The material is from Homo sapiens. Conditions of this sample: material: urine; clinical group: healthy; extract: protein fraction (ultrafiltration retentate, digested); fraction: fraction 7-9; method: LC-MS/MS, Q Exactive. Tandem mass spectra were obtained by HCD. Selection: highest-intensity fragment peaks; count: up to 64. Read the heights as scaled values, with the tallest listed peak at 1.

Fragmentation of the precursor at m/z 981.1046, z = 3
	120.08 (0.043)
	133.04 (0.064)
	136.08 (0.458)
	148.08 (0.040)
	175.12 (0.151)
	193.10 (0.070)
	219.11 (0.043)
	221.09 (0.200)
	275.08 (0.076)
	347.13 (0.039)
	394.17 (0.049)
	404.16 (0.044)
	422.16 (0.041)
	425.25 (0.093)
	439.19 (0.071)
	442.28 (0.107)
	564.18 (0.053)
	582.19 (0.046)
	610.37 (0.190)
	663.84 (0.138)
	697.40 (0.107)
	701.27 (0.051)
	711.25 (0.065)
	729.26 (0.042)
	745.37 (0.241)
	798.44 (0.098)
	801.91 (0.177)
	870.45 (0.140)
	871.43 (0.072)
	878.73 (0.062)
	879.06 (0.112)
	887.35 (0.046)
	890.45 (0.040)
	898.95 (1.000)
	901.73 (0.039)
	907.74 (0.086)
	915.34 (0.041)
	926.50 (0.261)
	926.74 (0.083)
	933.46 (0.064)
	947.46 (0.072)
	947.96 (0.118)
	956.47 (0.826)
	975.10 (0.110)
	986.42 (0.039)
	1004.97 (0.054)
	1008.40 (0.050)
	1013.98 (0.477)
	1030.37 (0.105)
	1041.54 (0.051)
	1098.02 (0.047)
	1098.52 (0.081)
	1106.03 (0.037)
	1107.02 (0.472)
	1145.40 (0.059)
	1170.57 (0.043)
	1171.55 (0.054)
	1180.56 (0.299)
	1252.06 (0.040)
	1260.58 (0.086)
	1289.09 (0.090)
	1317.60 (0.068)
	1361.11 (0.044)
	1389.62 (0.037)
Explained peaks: 175.12: y1 +R, 442.28: y4 +PGL, 610.37: y6 +PA, 697.40: y7 +S, 798.44: y8 +T, 926.50: y9 +Q, 1170.57: y11 +ED, 663.84: y12^2 +R, 745.37: y13^2 +Y, 801.91: y14^2 +L, 870.45: y15^2 +H, 898.95: y16^2 +G, 956.47: y17^2 +N[+0.9840], 1013.98: y18^2 +D, 1107.02: y19^2 +W, 1180.56: y20^2 +F, 1260.58: y21^2 +C[+57.0215], 1289.09: y22^2 +G, 1317.60: y23^2 +G, 878.73: y23^3, 1361.11: y24^2 +S, 907.74: y24^3, 1389.62: y25^2 +G, 926.74: y25^3, 221.09: b2 +YG, 422.16: b5 +SGG, 582.19: b6 +C[+57.0215], 729.26: b7 +F, 915.34: b8 +W, 1030.37: b9 +D, 1145.40: b10 +N[+0.9840], 1008.40: b17^2, 425.25: y4-17, 890.45: y16-17^2, 947.46: y17-18^2, 947.96: y17-17^2, 1004.97: y18-18^2, 1098.02: y19-18^2, 1098.52: y19-17^2, 1171.55: y20-18^2, 1252.06: y21-17^2, 347.13: b4-18, 404.16: b5-18, 564.18: b6-18, 711.25: b7-18, 193.10: a2, 394.17: a5, 701.27: a7, 887.35: a8, 975.10: precursor-18^3, 275.08: GGC[+57.0215] internal, 120.08: F immonium, 133.04: C(cam) immonium, 136.08: Y immonium, 879.06: y23^3 iso1
Rank 1: YGSGGC[+57.0215]FWDN[+0.9840]GHLYREDQTSPAPGLR
Certainty: 0.99
Elemental formula: C128H181N37O42S
Error: +1.2 ppm
Share of listed intensity explained: 94%
Backbone bonds with an ion: 21 of 25
Organism: Homo sapiens
Order taken from the database: E16-D17, P21-A22, P23-L25